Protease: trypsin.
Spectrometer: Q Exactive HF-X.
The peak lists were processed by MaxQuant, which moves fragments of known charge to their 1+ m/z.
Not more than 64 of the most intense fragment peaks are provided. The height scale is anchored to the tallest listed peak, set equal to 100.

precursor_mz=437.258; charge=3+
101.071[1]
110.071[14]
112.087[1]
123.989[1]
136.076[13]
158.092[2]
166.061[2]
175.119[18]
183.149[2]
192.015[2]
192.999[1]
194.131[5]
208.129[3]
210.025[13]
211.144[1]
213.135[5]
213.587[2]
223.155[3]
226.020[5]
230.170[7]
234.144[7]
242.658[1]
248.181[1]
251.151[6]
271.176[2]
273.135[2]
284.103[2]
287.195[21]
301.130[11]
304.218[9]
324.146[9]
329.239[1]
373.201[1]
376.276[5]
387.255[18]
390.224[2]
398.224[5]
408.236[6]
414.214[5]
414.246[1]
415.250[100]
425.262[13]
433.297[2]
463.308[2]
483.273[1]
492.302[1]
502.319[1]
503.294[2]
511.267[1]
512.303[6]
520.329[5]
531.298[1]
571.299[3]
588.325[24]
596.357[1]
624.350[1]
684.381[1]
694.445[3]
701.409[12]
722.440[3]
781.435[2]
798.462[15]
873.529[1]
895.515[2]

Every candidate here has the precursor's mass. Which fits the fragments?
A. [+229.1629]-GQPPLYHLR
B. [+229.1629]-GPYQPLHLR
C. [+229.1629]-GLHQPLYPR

Answer: A
Ion matches (b and y): 11 for A, 4 for B and 2 for C.

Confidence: 0.99
What each peak is: 175.119: y1+ +R, 425.262: y3+ +HL, 213.135: y3++, 588.325: y4+ +Y, 701.409: y5+ +L, 798.462: y6+ +P, 895.515: y7+ +P, 287.195: b1+ +[+229.1629]-G, 415.250: b2+ +Q, 512.303: b3+ +P, 722.440: b5+ +PL, 158.092: y1-NH3+, 271.176: y2-NH3+, 408.236: y3-NH3+, 571.299: y4-NH3+, 684.381: y5-NH3+, 781.435: y6-NH3+, 398.224: b2-NH3+, 387.255: a2+, 694.445: a5+, 183.149: int PL-CO, 211.144: int PL, 223.155: int HL-CO, 251.151: int HL, 273.135: int YH-CO, 301.130: int YH, 414.214: int LYH, 511.267: int PLYH, 624.350: int PLYHL, 101.071: imm. Q, 110.071: imm. H, 112.087: imm. R-NH3, 136.076: imm. Y, 230.170: intact tag